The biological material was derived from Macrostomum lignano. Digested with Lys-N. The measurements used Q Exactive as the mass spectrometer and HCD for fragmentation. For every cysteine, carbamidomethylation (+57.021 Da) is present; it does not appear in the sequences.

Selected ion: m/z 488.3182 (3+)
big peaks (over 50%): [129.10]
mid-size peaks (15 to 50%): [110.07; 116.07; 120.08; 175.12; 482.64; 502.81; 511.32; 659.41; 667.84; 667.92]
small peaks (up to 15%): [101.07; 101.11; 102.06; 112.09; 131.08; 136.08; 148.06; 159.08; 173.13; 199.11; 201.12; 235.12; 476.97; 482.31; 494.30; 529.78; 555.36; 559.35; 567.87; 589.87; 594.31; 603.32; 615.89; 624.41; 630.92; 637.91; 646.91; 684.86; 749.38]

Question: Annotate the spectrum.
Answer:
m/z 101.11: a1
m/z 112.09: Imm-R-NH3
m/z 173.13: SL-CO internal
m/z 175.12: y1
m/z 199.11: b2-NH3
m/z 201.12: SL internal
m/z 482.31: parent-H2O³⁺
m/z 482.64: parent-NH3³⁺
m/z 502.81: y9-NH3²⁺
m/z 511.32: y9²⁺
m/z 555.36: y5
m/z 559.35: y10-NH3²⁺
m/z 567.87: y10²⁺
m/z 615.89: y11-NH3²⁺
m/z 624.41: y11²⁺
m/z 659.41: y12-NH3²⁺
m/z 667.92: y12²⁺

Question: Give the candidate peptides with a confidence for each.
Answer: KSLLPGRRGLPLR (confident, 99%)